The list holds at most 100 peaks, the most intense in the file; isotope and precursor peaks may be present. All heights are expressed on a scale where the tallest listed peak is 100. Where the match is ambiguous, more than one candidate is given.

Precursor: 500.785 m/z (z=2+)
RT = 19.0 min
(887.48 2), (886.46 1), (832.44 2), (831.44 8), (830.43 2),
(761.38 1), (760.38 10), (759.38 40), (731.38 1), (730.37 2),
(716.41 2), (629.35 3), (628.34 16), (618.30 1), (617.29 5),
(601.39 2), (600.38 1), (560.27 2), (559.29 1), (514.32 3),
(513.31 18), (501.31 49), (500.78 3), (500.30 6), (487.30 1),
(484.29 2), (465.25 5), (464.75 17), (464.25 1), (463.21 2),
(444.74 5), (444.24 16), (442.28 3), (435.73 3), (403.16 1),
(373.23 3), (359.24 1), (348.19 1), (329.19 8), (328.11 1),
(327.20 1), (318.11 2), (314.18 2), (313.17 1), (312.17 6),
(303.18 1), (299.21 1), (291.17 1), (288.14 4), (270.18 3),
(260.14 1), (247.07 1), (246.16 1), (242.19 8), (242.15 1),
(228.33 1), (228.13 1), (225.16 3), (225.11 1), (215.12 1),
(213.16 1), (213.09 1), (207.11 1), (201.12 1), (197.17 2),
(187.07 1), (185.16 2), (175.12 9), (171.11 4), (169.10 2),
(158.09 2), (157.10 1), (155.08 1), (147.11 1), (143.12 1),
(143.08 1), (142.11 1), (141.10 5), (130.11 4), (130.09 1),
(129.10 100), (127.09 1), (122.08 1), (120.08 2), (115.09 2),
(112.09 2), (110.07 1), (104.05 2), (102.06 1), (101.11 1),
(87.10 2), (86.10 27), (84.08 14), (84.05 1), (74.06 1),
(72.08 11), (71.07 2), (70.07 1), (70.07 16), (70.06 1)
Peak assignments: y1 (175.12); y3 (329.19); y4 (442.28); y5 (513.31); y6 (628.34); y7 (759.38); y8 (887.48); y8^2+ (444.24); b2 (242.19); b3 (373.23); b5 (559.29); y1-NH3 (158.09); y3-NH3 (312.17); y8-NH3^2+ (435.73); b2-NH3 (225.16); parent^2+ (500.78); int. PG-CO (127.09); int. PG (155.08); int. DA (187.07); int. MD (247.07); int. KM (260.14); int. MDA (318.11); imm(P) (70.07); imm(K-NH3) (84.08); imm(L/I) (86.10); imm(K) (101.11); imm(M) (104.05); imm(R-NH3) (112.09); imm(P) M+1 (71.07); imm(L/I) M+1 (87.10); y3-NH3 M+1 (313.17); y8^2+ M+1 (444.74); y5 M+1 (514.32); y6 M+1 (629.35); y7 M+1 (760.38)
Suggested sequence: IKMDALPGR
Confidence: 80%
Next best: LKMDALPGR 15%
The sequence fits with Ile and with Leu.
Measured neutral mass: 999.555 Da

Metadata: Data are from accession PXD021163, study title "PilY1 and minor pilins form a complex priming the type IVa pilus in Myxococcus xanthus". The sample analysed here came from Myxococcus xanthus DK 1622. Sample conditions: strain: DK1622 derivative. Digestion was done with trypsin. Instrument = Q Exactive.